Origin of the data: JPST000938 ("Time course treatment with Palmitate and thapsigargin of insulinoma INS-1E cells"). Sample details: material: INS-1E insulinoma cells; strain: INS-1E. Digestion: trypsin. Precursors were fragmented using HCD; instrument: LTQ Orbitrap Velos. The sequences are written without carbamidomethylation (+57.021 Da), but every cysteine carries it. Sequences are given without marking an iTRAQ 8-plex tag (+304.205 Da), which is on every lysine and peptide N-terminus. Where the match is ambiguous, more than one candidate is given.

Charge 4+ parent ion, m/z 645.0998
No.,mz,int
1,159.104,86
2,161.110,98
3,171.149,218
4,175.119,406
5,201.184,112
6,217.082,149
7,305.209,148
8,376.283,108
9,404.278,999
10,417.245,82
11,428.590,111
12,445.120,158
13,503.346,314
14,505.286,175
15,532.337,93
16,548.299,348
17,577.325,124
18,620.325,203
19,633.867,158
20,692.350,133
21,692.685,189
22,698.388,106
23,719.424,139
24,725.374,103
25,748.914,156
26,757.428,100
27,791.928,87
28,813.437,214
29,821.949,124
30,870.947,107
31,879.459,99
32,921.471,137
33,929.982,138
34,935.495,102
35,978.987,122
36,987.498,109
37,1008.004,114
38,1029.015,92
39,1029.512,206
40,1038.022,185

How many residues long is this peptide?
19 residues in total.

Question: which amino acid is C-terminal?
Arginine [R].

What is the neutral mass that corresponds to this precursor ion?
By the relation M = (m/z − 1.00728) × 4, M is 2576.370 Da.

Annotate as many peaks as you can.
y1 175.119
y3 417.245
y10+++ 428.590
y12++ 757.428
y12+++ 505.286
y13++ 821.949
y13+++ 548.299
y14++ 879.459
y15++ 929.982
y15+++ 620.325
y16++ 987.498
y17++ 1038.022
y17+++ 692.350
y18+++ 725.374
b1 404.278
b2 503.346
b4 719.424
b6 935.495
y9-NH3++ 577.325
y10-NH3++ 633.867
y11-NH3++ 698.388
y12-NH3++ 748.914
y13-NH3++ 813.437
y14-NH3++ 870.947
y15-NH3++ 921.471
y16-NH3++ 978.987
y17-H2O++ 1029.015
y17-NH3++ 1029.512
a1 376.283
int(TD) 217.082
whole tag 305.209
y17+++ 13C 692.685

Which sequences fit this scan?
VVTDTDETELARQLERLER
ID confidence: high

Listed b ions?
b1, b2, b4 and b6.

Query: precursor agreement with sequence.
By calculation the m/z is 645.1001, which means an error of -0.5 ppm.

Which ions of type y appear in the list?
y1, y3, y10, y12, y13, y14, y15, y16, y17 and y18.

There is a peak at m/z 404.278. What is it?
The signal at m/z 404.278 corresponds to b1, namely the first residue (V), charge 1+.